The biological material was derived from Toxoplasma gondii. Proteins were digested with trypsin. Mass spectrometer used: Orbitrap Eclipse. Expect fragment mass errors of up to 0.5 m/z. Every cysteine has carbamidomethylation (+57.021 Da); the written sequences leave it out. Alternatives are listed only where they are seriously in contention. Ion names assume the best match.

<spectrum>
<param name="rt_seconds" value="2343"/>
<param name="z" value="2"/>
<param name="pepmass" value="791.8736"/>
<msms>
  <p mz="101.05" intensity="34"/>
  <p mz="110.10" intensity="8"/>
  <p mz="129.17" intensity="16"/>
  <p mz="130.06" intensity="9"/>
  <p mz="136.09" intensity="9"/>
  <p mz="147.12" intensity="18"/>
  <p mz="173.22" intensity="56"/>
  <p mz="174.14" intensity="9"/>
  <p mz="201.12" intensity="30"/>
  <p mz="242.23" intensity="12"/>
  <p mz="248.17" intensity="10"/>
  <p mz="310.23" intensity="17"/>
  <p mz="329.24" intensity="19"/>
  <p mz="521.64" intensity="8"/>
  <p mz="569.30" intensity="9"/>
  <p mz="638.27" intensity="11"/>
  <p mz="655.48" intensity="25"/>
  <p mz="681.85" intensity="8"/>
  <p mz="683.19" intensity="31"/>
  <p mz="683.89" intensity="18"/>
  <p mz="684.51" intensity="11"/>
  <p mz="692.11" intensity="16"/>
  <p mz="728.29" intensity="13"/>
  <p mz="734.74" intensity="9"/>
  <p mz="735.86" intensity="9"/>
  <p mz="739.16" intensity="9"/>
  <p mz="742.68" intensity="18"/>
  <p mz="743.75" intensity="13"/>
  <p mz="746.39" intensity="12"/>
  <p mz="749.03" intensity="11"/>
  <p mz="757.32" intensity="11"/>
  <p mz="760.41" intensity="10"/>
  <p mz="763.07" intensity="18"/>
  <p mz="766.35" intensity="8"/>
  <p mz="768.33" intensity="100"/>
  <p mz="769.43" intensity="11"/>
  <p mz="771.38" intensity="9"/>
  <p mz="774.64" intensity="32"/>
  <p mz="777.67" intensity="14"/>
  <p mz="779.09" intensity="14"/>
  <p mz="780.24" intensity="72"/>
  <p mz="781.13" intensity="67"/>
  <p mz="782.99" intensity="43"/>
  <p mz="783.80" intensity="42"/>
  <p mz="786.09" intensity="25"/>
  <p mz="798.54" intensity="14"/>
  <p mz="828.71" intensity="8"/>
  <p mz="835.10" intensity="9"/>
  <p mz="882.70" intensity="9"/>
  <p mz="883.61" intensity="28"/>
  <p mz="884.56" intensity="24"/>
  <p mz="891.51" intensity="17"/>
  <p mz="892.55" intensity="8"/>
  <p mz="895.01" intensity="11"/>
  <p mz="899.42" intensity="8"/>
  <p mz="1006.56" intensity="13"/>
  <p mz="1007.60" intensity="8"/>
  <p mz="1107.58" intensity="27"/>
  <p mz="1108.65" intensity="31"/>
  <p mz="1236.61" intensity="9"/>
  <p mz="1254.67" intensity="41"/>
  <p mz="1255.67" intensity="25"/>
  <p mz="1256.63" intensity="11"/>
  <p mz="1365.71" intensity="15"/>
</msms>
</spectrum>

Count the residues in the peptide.
13 amino acid residues.

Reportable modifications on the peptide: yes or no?
No, nothing to report.

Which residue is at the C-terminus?
K, that is, lysine.

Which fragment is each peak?
y1 at 147.12, y2 at 310.23, y5 at 655.48, y7 at 891.51, y8 at 1006.56, y9 at 1107.58, y10 at 1254.67, y11²⁺ at 692.11, b2 at 201.12, b3 at 329.24, y1-H2O at 129.17, y10-H2O at 1236.61, a2 at 173.22, precursor-H2O²⁺ at 782.99, H immonium at 110.10, Y immonium at 136.09, y7+i at 892.55, y8+i at 1007.60

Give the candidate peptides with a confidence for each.
- SLQFTDVHSEEYK: high